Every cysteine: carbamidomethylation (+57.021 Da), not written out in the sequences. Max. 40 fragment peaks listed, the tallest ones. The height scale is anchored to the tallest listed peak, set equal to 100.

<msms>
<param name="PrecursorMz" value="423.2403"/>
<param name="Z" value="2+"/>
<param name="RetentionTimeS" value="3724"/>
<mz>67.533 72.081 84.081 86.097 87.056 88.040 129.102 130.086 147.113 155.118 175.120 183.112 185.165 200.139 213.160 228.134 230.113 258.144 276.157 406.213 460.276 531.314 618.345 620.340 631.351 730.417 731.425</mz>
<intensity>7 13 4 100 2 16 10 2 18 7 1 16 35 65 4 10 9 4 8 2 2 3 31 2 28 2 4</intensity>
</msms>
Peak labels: 147.113 (y1) | 276.157 (y2) | 460.276 (y4) | 531.314 (y5) | 618.345 (y6) | 731.425 (y7) | 228.134 (b2) | 129.102 (y1-H2O) | 130.086 (y1-NH3) | 258.144 (y2-H2O) | 87.056 (a1) | 200.139 (a2) | 230.113 (int(SAA)) | 84.081 (K-NH3 immonium) | 86.097 (L/I immonium)
Peptide call: NLSAAIEK
Certainty: 0.99
Other candidates: n/a
Molecular formula: C36H64N10O13
Calculated mass: 844.4654 Da
Error: +0.7 ppm
Bond coverage: 6 of 7
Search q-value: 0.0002
Protein match: Ribosome-recycling factor (frr, Q88MH7)
Organism: Pseudomonas putida
Order not fixed by the main ion series: A5-I6

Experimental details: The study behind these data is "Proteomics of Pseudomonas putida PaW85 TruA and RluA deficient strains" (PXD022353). In terms of species, the sample is from Pseudomonas putida KT2440. Experimental condition: strain: PaW85 (KT2440 isogenic); material: whole cells; genotype: wild type; medium: M9 glucose + casamino acids; time: mid-log phase. enzyme=trypsin. Acquisition instrument: LTQ Orbitrap XL.